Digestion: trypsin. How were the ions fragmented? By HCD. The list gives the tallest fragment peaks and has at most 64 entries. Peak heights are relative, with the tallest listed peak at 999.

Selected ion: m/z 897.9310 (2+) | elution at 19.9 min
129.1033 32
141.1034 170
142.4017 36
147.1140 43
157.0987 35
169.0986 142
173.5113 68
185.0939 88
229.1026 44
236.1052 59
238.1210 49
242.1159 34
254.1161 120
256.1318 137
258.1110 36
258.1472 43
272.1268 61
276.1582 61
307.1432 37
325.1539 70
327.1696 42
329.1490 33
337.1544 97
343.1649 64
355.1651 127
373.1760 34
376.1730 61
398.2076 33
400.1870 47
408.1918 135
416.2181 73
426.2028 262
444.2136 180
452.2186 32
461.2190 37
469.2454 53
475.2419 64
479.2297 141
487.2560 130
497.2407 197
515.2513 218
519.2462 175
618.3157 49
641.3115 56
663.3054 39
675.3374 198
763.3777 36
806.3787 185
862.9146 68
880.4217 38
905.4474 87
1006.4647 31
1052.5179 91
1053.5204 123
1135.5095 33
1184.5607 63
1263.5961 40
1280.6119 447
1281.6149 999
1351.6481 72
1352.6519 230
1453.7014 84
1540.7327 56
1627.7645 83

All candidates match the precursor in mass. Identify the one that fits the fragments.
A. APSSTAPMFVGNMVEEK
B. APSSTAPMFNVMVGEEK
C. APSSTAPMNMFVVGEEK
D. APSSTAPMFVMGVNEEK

D; APSSTAPMFVMGVNEEK.

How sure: 99%
Matched peaks: y1-H2O at 129.1033 | a2 at 141.1034 | y1 at 147.1140 | int GV at 157.0987 | b2 at 169.0986 | int PS at 185.0939 | int PM at 229.1026 | b3-H2O at 238.1210 | int PSS-H2O at 254.1161 | b3 at 256.1318 | y2-H2O at 258.1472 | int PSS at 272.1268 | y2 at 276.1582 | b4-H2O at 325.1539 | b4 at 343.1649 | int PSST at 373.1760 | int PMF at 376.1730 | int GVNE at 400.1870 | a5 at 416.2181 | b5-H2O at 426.2028 | b5 at 444.2136 | int PMFV at 475.2419 | a6 at 487.2560 | b6-H2O at 497.2407 | b6 at 515.2513 | y4 at 519.2462 | y5 at 618.3157 | int PMFVMG at 663.3054 | y6 at 675.3374 | y7 at 806.3787 | y8 at 905.4474 | y9 at 1052.5179 | y11-NH3 at 1263.5961 | y11 at 1280.6119 | y12 at 1351.6481